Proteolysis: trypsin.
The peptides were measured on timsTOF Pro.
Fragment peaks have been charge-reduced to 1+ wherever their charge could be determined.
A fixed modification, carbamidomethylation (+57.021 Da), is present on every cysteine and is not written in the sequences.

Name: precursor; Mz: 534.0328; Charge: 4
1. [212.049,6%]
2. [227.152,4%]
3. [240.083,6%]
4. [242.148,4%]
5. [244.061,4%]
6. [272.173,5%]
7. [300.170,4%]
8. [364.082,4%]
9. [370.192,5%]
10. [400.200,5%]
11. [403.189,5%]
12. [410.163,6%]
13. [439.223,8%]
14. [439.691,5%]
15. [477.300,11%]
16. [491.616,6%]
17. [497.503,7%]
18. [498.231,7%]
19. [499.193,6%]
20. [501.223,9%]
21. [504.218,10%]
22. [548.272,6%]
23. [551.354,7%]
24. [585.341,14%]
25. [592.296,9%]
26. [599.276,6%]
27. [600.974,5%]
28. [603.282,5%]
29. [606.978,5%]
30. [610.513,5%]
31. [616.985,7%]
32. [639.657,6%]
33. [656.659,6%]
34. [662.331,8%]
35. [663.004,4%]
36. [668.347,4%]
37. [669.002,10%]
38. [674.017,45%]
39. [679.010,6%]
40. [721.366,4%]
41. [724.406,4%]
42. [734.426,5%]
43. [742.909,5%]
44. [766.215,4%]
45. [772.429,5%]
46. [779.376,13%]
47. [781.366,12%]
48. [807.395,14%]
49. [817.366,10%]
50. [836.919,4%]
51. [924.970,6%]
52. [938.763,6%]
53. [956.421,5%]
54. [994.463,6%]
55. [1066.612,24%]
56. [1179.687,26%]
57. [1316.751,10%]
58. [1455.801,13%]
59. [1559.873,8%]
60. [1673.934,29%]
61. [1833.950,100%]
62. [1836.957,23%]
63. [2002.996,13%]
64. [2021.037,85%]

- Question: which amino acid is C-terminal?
  Residue: arginine (R).

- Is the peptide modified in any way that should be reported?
  No reportable modification.

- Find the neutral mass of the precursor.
  2132.102 Da = 4 × (m/z − 1.00728).

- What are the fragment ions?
  585.341 -> y5 | 477.300 -> y8 2+ +LVR | 1179.687 -> y10 +PE | 491.616 -> y12 3+ +HR | 1559.873 -> y13 +S | 1673.934 -> y14 +N | 1833.950 -> y15 +C | 674.017 -> y16 3+ +W | 300.170 -> b2 +LW | 724.406 -> y6-NH3 | 1455.801 -> y12-NH3 | 2002.996 -> y16-NH3 | 272.173 -> a2

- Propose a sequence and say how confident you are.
  LWCNSHRPELVRPALER, probability 0.99

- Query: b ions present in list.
  b2.

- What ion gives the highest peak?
  The ion y15 accounts for m/z 1833.950: the last 15 residues (CNSHRPELVRPALER), charge 1+.